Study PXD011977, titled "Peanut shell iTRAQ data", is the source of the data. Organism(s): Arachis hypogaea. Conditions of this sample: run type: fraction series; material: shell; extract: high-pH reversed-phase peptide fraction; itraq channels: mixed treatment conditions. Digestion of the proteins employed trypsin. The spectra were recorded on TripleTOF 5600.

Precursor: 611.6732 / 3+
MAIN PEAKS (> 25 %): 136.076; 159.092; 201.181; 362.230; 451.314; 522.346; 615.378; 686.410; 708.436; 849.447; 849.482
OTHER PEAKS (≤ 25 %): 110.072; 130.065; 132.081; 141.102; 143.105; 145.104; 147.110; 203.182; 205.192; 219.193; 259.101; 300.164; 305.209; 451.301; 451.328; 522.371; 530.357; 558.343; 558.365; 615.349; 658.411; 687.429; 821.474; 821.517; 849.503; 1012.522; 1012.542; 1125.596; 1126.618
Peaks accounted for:
mz,ion
136.076,Y immonium
159.092,W immonium
305.209,whole tag
362.230,b1
451.314,y1
522.346,y2
530.357,a3
558.365,b3
615.378,b4
658.411,a5
686.410,b5
708.436,y3
821.474,a6
821.517,y4
849.482,b6
1012.542,b7
1125.596,b8
1126.618,b8 iso1
Peptide call: [iTRAQ8plex]-GPVGAYYLWAK[iTRAQ8plex]
Assignment confidence: confident
Could also be: none
Modifications: an iTRAQ 8-plex tag on the N-terminus and an iTRAQ 8-plex tag on K11 | Theoretical neutral mass: 1832.0446 Da | Precursor error: -25.5 ppm | Intensity explained: 62% | Bonds covered: 9 of 10 | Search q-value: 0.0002 | Order not fixed by the main ion series: P2-V3